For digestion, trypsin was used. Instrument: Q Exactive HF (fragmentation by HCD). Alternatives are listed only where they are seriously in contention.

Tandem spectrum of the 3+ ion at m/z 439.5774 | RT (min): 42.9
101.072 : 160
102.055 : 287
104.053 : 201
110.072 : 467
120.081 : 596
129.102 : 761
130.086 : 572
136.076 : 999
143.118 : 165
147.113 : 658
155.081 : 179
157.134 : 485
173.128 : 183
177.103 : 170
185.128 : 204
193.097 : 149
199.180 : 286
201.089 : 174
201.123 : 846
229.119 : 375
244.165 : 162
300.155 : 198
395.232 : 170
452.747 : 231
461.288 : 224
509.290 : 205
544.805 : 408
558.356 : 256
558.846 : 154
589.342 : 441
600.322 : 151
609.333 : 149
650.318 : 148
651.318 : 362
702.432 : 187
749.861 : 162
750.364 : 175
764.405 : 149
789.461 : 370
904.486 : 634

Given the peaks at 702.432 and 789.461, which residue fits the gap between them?
A residue mass of 87.032, that of serine (S), matches the observed gap of 87.029.

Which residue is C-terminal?
Residue: lysine (K).

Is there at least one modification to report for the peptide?
No modifications to list.

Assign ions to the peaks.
{"147.113": "y1+ +K", "461.288": "y4+ +SRA", "589.342": "y5+ +Q", "702.432": "y6+ +L", "789.461": "y7+ +S", "395.232": "y7++", "904.486": "y8+ +D", "452.747": "y8++", "509.290": "y9++ +L", "544.805": "y10++ +A", "609.333": "y11++ +E", "229.119": "b2+ +VE", "300.155": "b3+ +A", "129.102": "y1-H2O+", "130.086": "y1-NH3+", "600.322": "y11-H2O++", "201.123": "a2+", "157.134": "int(AL-CO)", "185.128": "int(AL)", "201.089": "int(EA)", "101.072": "imm(Q)", "102.055": "imm(E)"}

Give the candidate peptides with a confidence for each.
VEALDSLQSRAK - 0.99

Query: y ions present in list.
y1, y4, y5, y6, y7, y8, y9, y10 and y11.